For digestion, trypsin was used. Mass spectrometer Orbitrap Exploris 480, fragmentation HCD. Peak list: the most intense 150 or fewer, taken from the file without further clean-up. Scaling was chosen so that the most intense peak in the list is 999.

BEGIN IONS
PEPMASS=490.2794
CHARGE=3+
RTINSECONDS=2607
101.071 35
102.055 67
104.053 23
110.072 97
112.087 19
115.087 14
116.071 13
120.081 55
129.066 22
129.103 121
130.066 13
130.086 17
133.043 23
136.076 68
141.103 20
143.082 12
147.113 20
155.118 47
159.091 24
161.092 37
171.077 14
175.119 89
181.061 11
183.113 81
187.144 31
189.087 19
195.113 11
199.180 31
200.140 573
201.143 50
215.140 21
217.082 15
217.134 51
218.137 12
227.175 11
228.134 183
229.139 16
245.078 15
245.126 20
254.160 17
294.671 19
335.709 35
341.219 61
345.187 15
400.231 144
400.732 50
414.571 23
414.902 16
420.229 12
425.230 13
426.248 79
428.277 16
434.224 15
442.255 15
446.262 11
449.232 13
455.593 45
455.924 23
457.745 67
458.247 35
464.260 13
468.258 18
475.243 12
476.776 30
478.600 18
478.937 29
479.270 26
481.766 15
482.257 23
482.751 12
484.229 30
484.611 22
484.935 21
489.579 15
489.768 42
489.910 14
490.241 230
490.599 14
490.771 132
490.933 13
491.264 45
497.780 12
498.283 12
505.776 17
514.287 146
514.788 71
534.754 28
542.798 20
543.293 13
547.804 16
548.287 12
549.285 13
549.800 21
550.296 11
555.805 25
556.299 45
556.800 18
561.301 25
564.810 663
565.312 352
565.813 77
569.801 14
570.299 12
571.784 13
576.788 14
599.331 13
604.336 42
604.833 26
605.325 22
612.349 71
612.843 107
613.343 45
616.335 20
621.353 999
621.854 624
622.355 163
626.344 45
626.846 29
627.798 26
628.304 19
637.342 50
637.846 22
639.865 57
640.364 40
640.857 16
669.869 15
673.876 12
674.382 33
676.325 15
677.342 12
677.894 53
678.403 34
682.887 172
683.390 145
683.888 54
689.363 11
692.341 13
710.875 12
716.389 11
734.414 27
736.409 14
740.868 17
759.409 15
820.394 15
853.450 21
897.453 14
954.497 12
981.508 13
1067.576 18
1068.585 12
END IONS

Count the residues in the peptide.
Number of residues: 12.

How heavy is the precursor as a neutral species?
Neutral mass: 1467.816 Da; formula: (m/z − 1.00728) × 3.

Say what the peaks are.
| m/z | ion |
|---|---|
| 175.119 | y1+ |
| 428.277 | y3+ |
| 335.709 | y5++ |
| 400.231 | y6++ |
| 457.745 | y7++ |
| 514.287 | y8++ |
| 564.810 | y9++ |
| 621.353 | y10++ |
| 414.571 | y10+++ |
| 677.894 | y11++ |
| 228.134 | b2+ |
| 341.219 | b3+ |
| 464.260 | b8++ |
| 897.453 | y7-NH3+ |
| 449.232 | y7-NH3++ |
| 505.776 | y8-NH3++ |
| 555.805 | y9-H2O++ |
| 556.299 | y9-NH3++ |
| 612.349 | y10-H2O++ |
| 612.843 | y10-NH3++ |
| 561.301 | b10-NH3++ |
| 200.140 | a2+ |
| 187.144 | int LT-CO |
| 199.180 | int LL-CO |
| 215.140 | int LT |
| 217.082 | int DE-CO |
| 227.175 | int LL |
| 245.078 | int DE |
| 254.160 | int PR |
| 102.055 | immonium E |
| 112.087 | immonium R-NH3 |
| 201.143 | a2+ 13C |
| 229.139 | b2+ 13C |
| 400.732 | y6++ 13C |
| 414.902 | y10+++ 13C |
| 458.247 | y7++ 13C |
| 514.788 | y8++ 13C |
| 556.800 | y9-NH3++ 13C |
| 565.312 | y9++ 13C |
| 565.813 | y9++ 13C2 |
| 613.343 | y10-NH3++ 13C |
| 621.854 | y10++ 13C |
| 622.355 | y10++ 13C2 |

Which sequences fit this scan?
NLLTLDEKNPRR
ID confidence: 0.99
Alternative assignments: none close